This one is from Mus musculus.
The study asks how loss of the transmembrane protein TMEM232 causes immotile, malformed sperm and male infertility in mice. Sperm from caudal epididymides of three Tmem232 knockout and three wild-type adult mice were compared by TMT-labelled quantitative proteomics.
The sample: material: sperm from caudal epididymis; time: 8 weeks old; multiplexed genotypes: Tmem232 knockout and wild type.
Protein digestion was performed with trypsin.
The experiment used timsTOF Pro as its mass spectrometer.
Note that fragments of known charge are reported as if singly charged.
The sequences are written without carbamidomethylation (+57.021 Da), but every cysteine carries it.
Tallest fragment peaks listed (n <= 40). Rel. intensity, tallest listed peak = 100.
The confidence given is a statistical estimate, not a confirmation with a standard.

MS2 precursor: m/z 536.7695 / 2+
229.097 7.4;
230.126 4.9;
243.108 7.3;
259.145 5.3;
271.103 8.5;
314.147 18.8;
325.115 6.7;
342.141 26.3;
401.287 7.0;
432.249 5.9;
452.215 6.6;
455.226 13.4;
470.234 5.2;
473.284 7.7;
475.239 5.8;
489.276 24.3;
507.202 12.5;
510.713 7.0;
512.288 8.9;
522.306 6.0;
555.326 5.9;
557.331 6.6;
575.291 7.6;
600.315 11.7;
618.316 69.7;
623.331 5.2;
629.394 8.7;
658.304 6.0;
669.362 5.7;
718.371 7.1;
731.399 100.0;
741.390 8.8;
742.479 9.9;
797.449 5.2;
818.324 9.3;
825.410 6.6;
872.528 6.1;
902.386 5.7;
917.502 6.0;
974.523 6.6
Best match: [+26.0157]-EWIEGVTGR
Assignment confidence: 90%
Mods: an acetaldehyde adduct on the N-terminus; Calculated monoisotopic mass: 1071.5349 Da; Mass error: -9.7 ppm; Intensity explained: 55%; Backbone bonds with an ion: 4 of 8; Protein: Calponin-1 (Cnn1, Q08091); Location: 36-44; Precursor neutral mass: 1071.524 Da
Fragment ions:
314.147 → a2
342.141 → b2
432.249 → y4
455.226 → b3
489.276 → y5
600.315 → y6-H2O
618.316 → y6
731.399 → y7